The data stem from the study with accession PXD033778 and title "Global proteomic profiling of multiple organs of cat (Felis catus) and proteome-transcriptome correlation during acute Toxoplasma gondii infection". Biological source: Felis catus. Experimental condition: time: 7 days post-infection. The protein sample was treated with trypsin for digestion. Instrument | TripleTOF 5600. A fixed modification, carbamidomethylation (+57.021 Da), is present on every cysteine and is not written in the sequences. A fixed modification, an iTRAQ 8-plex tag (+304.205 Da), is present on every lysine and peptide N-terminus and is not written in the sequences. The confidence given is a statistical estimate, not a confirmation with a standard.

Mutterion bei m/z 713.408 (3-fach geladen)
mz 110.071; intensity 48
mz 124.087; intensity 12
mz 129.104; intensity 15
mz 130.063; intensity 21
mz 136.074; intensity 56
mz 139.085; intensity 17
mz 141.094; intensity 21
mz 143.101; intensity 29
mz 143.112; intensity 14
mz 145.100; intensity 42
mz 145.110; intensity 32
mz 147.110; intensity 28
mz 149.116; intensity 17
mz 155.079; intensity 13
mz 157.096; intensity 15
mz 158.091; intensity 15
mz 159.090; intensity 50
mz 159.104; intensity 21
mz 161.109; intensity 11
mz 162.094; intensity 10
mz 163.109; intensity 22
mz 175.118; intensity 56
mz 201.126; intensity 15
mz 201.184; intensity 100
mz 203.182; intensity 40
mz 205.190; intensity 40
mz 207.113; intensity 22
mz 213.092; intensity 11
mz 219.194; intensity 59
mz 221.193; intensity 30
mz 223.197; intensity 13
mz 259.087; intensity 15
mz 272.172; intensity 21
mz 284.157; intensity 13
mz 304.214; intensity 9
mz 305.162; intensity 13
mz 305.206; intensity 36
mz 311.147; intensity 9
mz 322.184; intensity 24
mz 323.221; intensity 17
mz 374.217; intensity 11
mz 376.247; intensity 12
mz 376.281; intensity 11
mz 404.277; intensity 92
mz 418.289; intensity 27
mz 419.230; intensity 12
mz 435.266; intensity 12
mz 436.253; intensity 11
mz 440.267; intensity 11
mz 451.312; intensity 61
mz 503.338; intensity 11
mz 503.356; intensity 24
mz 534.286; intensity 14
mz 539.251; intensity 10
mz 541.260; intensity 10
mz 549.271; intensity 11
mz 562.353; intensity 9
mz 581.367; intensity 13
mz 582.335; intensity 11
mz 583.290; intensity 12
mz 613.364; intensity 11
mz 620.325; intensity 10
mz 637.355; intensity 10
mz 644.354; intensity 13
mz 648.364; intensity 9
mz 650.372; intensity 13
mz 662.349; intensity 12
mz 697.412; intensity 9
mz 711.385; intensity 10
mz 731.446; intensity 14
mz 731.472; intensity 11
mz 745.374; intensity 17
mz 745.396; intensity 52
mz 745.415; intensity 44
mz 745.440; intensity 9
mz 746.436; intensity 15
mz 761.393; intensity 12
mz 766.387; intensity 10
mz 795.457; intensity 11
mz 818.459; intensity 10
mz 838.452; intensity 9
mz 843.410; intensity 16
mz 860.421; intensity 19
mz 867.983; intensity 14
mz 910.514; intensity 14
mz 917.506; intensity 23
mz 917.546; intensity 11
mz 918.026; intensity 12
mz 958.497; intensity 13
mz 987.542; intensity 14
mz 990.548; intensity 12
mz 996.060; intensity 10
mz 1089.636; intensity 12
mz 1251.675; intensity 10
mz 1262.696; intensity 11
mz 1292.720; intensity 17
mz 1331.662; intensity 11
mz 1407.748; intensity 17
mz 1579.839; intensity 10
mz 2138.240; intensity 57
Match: VVLDDKDYFLFR
Match confidence: 99%
Other contenders: nothing close
Mods: only the fixed ones | Formula: C87[13C]14H156N22[15N]2O26 | Bond coverage: 10 of 11 | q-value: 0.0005 | Order not shown by the fragments: L3-D4
Identified fragments: 175.118: y1 | 322.184: y2 | 435.266: y3 | 582.335: y4 | 745.396: y5 | 860.421: y6 | 1292.720: y7 | 1407.748: y8 | 404.277: b1 | 503.338: b2 | 731.446: b4 | 697.412: b7++ | 158.091: y1-NH3 | 305.162: y2-NH3 | 843.410: y6-NH3 | 376.281: a1 | 136.074: immonium Y